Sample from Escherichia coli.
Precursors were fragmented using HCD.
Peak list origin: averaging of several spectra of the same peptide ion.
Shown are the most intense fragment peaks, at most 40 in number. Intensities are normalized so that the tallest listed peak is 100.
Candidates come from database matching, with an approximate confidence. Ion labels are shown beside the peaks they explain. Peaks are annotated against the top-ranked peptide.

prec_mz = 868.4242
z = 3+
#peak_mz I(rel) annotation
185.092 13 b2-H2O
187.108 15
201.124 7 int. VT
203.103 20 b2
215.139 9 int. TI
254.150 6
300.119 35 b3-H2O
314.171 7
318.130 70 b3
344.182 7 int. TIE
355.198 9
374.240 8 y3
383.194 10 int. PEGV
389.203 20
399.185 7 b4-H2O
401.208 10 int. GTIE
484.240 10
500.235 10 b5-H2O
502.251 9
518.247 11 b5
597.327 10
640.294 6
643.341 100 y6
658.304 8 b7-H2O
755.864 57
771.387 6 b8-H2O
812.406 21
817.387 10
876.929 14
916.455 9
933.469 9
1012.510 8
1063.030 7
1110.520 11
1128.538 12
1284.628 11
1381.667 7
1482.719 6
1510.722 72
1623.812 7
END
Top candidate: TTDVTGTIELPEGVEM(cam)VMPGDNIK - tentative / TTDVTGTIELPEGVEMVM(cam)PGDNIK - doubtful
Same sequence; the site is what is uncertain.